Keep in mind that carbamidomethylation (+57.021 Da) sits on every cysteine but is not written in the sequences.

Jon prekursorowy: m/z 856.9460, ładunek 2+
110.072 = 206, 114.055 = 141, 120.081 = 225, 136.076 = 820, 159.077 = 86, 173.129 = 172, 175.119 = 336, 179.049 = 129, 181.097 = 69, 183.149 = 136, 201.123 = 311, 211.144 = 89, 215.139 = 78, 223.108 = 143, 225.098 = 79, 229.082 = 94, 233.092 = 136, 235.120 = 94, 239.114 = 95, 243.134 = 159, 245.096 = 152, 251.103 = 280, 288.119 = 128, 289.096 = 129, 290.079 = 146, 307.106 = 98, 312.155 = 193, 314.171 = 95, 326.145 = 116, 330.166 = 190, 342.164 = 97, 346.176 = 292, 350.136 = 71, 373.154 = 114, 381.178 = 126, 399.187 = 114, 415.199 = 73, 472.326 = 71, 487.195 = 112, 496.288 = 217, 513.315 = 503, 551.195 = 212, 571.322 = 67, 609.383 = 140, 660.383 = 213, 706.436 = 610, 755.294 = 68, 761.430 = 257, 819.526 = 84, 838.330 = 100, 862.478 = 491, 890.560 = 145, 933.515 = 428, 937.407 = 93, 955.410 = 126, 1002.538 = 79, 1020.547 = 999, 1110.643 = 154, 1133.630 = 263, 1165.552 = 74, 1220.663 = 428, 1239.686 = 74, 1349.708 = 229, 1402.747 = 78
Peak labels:
1020.547 y10+
136.076 imm Y
513.315 y5+
862.478 y8+
933.515 y9+
1220.663 y12+
175.119 y1+
201.123 internal SI
346.176 b3-H2O+
251.103 b2+
1133.630 y11+
761.430 y7+
1349.708 y13+
120.081 imm F
496.288 y5-NH3+
660.383 y6+
312.155 internal SIE-H2O
330.166 internal SIE
173.129 internal SI-CO
243.134 internal IE
223.108 a2+
233.092 b2-H2O+
159.077 internal SA
1002.538 y10-H2O+
215.139 internal IE-CO
Ranked matches:
- YSIESLSATTFPGALR (99%)
Molecular formula: C77H121N19O25; Explained intensity: 61%; Backbone bonds with an ion: 11 of 15; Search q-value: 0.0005

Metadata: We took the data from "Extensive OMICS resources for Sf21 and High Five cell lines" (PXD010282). The study's record names Spodoptera frugiperda and Trichoplusia ni. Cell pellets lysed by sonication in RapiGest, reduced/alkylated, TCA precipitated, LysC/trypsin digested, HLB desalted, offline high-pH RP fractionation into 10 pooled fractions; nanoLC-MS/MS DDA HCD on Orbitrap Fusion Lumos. Sample details: strain: Sf21; material: cells; extract: tryptic peptides, high pH reversed-phase prefractionated; method: MaxQuant Andromeda peak list, HCD FTMS. Enzyme used for proteolysis: trypsin. Processing: isotope clusters collapsed and converted to charge 1; other peaks left as measured.